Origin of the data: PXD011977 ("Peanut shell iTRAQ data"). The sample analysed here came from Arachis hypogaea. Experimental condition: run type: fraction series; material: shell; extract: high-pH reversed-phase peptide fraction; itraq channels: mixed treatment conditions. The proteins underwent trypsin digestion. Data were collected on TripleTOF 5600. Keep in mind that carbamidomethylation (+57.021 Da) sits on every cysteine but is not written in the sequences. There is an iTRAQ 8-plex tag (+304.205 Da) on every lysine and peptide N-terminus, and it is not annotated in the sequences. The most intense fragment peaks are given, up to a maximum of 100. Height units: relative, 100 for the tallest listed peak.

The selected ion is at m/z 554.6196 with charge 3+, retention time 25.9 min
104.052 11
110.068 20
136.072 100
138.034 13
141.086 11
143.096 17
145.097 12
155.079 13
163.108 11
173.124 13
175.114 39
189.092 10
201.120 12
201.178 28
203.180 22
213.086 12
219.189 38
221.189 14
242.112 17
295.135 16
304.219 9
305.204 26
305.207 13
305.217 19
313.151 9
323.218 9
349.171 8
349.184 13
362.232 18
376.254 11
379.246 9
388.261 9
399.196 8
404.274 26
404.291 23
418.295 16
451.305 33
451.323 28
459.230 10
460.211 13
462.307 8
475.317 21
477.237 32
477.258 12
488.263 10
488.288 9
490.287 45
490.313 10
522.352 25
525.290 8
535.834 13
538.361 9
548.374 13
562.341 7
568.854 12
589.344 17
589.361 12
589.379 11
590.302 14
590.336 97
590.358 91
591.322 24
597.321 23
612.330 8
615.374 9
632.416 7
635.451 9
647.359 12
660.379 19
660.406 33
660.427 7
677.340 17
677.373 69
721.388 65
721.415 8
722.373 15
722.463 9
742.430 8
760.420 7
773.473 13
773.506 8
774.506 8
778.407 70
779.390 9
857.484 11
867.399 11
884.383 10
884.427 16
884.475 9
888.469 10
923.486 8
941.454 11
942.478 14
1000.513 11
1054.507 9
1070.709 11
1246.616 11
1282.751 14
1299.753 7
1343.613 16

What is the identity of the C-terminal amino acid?
The residue is arginine (R).

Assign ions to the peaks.
136.072: imm(Y) | 590.336: b3+ | 778.407: y7+ | 721.388: b4+ | 477.237: y4+ | 404.274: b1+ | 475.317: b2+ | 884.427: b5+ | 460.211: y4-NH3+ | 349.184: y3+ | 104.052: imm(M) | 941.454: y8+ | 459.230: y4-H2O+ | 1054.507: b7-H2O+ | 562.341: a3+

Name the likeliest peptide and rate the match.
VADMYTSLQSSR (99%)